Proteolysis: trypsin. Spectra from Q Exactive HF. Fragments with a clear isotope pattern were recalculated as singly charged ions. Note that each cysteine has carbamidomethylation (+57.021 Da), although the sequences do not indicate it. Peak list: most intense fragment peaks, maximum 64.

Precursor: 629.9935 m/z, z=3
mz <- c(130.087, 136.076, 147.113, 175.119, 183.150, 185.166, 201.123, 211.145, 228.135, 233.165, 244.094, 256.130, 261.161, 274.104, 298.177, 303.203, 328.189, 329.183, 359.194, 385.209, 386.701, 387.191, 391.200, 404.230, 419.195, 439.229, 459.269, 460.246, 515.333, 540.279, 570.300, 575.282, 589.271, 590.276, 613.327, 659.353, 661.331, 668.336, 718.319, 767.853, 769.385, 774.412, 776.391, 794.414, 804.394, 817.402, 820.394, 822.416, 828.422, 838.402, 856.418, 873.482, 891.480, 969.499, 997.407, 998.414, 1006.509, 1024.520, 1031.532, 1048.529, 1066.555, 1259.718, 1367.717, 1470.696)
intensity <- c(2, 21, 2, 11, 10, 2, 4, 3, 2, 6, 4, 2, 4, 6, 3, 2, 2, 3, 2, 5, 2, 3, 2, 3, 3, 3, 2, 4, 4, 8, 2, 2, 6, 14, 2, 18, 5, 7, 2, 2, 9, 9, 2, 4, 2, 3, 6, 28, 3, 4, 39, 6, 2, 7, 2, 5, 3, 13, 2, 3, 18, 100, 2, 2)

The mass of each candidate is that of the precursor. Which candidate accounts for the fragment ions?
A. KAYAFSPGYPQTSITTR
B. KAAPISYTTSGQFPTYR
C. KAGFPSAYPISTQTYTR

C, sequence KAGFPSAYPISTQTYTR. Matching b and y ions: 4 for A, 2 for B and 11 for C.

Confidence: 0.99
Peak assignments:
856.418 → y7
822.416 → b8
136.076 → imm Y
659.353 → b7
1066.555 → y9
175.119 → y1
183.150 → int PI-CO
769.385 → y6
540.279 → y4
969.499 → y8
668.336 → y5
201.123 → int IS
838.402 → y7-H2O
211.145 → int PI
439.229 → y3
419.195 → int PSAY
404.230 → b4
298.177 → int PIS
256.130 → int PSA
570.300 → b6-H2O